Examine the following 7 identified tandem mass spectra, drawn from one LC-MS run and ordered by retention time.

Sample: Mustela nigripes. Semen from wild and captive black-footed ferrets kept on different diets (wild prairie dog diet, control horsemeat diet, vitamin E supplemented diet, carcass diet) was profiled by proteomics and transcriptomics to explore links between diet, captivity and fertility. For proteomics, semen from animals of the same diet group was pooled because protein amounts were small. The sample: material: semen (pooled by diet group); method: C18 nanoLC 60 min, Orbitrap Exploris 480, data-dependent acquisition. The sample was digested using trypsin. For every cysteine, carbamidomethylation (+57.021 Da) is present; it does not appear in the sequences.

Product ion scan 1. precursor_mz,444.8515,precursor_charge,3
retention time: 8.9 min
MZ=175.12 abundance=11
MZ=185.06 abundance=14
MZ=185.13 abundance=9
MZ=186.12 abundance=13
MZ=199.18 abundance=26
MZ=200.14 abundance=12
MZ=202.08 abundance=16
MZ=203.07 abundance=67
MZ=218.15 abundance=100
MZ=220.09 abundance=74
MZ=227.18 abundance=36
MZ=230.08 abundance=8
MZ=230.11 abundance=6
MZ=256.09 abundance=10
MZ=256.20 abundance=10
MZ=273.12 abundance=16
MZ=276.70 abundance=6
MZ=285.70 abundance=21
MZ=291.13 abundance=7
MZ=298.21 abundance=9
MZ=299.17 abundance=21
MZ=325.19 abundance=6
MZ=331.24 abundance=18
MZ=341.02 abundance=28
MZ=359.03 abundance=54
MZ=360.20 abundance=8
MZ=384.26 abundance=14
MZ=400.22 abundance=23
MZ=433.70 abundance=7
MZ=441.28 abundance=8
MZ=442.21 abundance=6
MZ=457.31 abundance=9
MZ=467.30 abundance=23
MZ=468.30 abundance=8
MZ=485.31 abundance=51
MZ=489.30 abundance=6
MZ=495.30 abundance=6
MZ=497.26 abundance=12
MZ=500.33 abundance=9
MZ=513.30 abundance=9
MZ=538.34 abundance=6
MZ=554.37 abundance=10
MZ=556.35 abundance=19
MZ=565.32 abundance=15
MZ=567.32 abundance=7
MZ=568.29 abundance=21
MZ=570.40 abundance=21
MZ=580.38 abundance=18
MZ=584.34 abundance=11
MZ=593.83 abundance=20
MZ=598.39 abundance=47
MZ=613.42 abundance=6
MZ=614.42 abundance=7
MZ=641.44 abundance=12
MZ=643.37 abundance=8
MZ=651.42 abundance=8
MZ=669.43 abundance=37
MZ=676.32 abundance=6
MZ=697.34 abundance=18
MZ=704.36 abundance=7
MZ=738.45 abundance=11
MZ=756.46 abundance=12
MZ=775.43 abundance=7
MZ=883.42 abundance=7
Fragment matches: 175.12 y1, 360.20 y3, 497.26 y4, 568.29 y5, 697.34 y6, 883.42 y7, 442.21 y7^2, 433.70 y7-NH3^2
Putative peptide: SCSDWEAHNAR
Estimated confidence: 0.90

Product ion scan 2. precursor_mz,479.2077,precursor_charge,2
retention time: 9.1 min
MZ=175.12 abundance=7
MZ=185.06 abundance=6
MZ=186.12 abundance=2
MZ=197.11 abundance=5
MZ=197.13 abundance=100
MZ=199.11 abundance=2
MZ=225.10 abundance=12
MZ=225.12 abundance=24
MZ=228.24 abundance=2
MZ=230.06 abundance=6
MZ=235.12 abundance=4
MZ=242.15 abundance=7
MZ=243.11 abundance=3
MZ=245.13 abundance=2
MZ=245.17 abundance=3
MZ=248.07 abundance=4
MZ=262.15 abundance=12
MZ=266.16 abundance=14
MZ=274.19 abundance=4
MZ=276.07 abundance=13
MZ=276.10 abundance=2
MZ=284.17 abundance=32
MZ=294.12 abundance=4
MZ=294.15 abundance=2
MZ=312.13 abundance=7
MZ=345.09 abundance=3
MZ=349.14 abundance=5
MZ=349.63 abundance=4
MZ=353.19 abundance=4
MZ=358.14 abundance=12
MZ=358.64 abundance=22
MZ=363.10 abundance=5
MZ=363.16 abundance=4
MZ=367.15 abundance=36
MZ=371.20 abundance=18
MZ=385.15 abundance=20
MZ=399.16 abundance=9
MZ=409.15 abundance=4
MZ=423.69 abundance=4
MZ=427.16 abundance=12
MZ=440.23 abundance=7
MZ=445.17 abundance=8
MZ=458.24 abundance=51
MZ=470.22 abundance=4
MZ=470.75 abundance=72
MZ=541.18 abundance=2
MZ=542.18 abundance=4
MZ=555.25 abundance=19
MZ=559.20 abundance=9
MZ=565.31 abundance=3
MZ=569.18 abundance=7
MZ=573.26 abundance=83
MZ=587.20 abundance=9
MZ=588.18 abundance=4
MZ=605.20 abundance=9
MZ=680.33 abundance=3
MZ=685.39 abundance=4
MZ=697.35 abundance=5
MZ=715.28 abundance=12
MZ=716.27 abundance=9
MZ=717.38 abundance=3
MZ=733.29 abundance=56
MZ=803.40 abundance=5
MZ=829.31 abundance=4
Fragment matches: 284.17 y2, 371.20 y3, 458.24 y4, 573.26 y5, 733.29 y6, 367.15 y6^2, 423.69 y7^2, 225.12 b2, 385.15 b3, 266.16 y2-H2O, 353.19 y3-H2O, 440.23 y4-H2O, 555.25 y5-H2O, 715.28 y6-H2O, 716.27 y6-NH3, 358.14 y6-H2O^2, 358.64 y6-NH3^2, 197.13 a2, 197.11 internal-SH-CO, 225.10 internal-SH, 248.07 internal-CD-CO, 276.07 internal-CD, 312.13 internal-SSH, 345.09 internal-CDS-H2O, 363.10 internal-CDS, 427.16 internal-DSSH
Putative peptide: (pyro)-QLCDSSHK
Estimated confidence: 0.99

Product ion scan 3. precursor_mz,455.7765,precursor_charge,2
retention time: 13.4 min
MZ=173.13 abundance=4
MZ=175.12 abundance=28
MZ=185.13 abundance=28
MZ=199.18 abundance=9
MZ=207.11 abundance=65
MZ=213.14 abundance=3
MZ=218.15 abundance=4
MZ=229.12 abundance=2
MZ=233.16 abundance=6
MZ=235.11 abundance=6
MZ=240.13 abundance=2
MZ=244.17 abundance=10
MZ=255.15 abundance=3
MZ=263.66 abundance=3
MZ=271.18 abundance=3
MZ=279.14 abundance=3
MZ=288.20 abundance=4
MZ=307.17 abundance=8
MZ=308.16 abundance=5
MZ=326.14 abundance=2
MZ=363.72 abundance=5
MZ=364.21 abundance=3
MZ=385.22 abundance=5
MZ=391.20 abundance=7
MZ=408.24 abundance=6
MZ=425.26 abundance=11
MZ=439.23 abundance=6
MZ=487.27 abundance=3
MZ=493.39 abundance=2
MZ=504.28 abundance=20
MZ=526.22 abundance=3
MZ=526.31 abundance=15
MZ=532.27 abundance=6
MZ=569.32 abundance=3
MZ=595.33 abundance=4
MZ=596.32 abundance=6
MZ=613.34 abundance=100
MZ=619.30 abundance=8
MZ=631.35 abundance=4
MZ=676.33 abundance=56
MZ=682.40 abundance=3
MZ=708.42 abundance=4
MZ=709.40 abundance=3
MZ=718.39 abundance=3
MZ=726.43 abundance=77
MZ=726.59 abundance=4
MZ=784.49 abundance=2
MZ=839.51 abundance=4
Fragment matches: 175.12 y1, 288.20 y2, 425.26 y3, 526.31 y4, 263.66 y4^2, 613.34 y5, 307.17 y5^2, 726.43 y6, 363.72 y6^2, 839.51 y7, 185.13 b2, 271.18 y2-NH3, 408.24 y3-NH3, 255.15 y4-NH3^2, 595.33 y5-H2O, 596.32 y5-NH3, 708.42 y6-H2O, 709.40 y6-NH3, 439.23 internal-ISTH
Putative peptide: ALISTHLR
Estimated confidence: 0.99
Likely co-fragmented peptide: SFGDISER (2+), giving 235.11 b2, 391.20 y3, 504.28 y4, 619.30 y5, 676.33 y6

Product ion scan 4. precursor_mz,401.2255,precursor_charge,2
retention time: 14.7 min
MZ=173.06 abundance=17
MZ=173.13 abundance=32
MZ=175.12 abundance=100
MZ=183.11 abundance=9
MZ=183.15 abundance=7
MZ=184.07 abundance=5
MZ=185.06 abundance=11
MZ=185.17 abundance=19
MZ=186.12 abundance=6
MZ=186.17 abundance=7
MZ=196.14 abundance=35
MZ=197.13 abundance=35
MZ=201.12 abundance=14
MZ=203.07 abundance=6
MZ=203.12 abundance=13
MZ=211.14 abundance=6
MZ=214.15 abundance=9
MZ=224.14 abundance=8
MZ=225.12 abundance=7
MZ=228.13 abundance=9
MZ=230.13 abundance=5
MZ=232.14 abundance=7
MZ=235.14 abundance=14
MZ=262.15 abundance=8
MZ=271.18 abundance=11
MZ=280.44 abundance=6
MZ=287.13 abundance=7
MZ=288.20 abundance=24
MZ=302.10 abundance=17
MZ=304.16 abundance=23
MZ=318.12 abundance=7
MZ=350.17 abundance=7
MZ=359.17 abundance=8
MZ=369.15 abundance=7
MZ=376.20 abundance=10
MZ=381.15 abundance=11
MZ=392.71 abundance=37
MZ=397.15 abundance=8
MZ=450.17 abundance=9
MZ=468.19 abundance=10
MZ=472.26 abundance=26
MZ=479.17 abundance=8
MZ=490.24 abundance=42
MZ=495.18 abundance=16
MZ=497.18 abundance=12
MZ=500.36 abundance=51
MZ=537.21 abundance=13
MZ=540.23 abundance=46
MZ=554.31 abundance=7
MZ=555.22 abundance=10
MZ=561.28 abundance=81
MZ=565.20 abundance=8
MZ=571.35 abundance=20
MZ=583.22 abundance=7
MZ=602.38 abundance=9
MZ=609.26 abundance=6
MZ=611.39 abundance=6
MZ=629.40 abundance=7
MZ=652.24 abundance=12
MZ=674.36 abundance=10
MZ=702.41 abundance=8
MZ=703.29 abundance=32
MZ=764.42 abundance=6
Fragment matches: 175.12 y1, 288.20 y2, 500.36 y4, 629.40 y5, 173.06 b2, 302.10 b3, 271.18 y2-NH3, 611.39 y5-H2O
Putative peptide: DGEVILR
Estimated confidence: 0.90

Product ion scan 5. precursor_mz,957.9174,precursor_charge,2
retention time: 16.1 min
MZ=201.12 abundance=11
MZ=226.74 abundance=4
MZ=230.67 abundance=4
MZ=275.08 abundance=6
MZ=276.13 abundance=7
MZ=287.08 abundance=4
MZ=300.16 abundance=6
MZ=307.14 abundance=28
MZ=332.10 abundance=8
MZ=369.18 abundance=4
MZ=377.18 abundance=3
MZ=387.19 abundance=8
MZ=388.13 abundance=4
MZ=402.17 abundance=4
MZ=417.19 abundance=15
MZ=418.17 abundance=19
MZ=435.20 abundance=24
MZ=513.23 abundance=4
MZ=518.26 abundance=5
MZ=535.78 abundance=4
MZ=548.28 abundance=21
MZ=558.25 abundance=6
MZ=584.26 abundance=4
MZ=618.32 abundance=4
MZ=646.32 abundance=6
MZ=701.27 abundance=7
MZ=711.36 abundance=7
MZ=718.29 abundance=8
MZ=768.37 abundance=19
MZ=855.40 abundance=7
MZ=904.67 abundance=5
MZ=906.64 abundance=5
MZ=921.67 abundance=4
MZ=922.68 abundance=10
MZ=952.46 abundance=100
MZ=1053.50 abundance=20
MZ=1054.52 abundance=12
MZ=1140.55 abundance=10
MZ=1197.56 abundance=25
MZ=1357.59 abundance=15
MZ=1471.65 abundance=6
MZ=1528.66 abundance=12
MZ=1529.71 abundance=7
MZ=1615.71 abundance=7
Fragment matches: 307.14 y2, 435.20 y3, 548.28 y4, 711.36 y5, 768.37 y6, 855.40 y7, 952.46 y8, 1053.50 y9, 1140.55 y10, 1197.56 y11, 1357.59 y12, 1471.65 y13, 1528.66 y14, 1615.71 y15, 300.16 b3, 387.19 b4, 558.25 b6, 718.29 b7, 417.19 y3-H2O, 418.17 y3-NH3, 518.26 y9-H2O^2, 369.18 b4-H2O, 201.12 internal-IS, 275.08 internal-NC, 332.10 internal-GNC, 646.32 internal-PSGYIQ
Putative peptide: ADISGNCGSTPSGYIQCK
Estimated confidence: 0.99

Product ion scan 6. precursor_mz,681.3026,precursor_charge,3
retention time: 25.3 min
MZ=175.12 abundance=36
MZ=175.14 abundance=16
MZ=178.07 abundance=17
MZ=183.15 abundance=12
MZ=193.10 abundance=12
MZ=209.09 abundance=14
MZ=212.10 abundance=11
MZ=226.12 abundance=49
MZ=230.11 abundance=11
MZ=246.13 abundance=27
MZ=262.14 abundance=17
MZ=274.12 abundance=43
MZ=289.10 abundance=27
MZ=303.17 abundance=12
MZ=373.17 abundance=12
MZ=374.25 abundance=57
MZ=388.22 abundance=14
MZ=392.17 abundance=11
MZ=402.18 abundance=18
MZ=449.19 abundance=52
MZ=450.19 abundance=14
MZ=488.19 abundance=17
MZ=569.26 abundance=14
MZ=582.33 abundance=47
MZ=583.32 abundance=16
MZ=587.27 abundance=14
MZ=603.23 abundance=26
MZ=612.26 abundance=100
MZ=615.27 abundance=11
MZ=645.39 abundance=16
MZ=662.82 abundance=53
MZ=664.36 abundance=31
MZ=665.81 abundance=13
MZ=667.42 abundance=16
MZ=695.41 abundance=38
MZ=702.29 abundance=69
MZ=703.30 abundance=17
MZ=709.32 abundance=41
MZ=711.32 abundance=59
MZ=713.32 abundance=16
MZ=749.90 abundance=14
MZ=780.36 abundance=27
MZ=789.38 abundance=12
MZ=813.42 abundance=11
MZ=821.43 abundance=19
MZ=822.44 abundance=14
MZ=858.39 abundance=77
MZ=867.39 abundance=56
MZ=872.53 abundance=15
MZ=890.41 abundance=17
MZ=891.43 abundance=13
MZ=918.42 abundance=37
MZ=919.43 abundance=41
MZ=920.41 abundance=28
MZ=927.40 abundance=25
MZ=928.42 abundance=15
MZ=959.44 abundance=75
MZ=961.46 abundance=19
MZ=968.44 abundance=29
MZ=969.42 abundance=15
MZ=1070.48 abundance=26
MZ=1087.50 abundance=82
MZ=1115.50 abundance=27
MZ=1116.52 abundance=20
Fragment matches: 262.14 y2, 709.32 y6, 780.36 y7, 867.39 y8, 968.44 y9, 1115.50 y10, 373.17 b3, 488.19 b4, 603.23 b5, 702.29 b6, 927.40 b8, 226.12 b2-H2O
Putative peptide: DKEDDVPQFTSAGENFDK
Estimated confidence: 0.99

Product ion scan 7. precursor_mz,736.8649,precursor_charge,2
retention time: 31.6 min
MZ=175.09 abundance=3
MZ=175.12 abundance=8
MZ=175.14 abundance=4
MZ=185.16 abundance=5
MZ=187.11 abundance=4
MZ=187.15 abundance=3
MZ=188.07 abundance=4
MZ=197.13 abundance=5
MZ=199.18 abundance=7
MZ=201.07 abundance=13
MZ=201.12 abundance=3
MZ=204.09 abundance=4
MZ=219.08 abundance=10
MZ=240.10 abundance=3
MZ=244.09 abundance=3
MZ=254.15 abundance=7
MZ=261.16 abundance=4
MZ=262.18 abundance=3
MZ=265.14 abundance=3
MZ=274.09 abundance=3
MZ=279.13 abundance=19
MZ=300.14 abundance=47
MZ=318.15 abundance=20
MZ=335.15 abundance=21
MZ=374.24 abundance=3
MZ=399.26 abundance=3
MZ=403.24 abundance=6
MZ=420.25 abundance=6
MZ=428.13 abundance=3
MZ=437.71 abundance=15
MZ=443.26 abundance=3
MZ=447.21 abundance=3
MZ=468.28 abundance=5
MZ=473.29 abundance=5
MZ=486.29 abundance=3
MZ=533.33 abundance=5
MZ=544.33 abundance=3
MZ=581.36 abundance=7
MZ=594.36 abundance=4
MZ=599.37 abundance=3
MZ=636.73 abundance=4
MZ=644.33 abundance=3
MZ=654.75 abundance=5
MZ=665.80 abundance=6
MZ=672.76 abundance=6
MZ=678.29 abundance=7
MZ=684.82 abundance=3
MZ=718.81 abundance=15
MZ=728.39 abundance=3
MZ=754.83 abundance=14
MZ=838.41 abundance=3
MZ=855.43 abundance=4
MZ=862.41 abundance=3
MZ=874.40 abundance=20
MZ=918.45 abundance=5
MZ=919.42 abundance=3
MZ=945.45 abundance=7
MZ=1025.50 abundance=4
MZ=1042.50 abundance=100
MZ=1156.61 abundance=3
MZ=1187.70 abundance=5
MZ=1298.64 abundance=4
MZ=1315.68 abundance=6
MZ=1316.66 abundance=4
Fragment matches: 175.12 y1, 335.15 y2, 678.29 y5, 874.40 y7, 437.71 y7^2, 945.45 y8, 1042.50 y9, 219.08 b2, 318.15 b3, 201.07 b2-H2O, 300.14 b3-H2O, 187.11 internal-SV, 197.13 internal-PV
Putative peptide: MSVIPAPVEVDCR
Estimated confidence: 0.99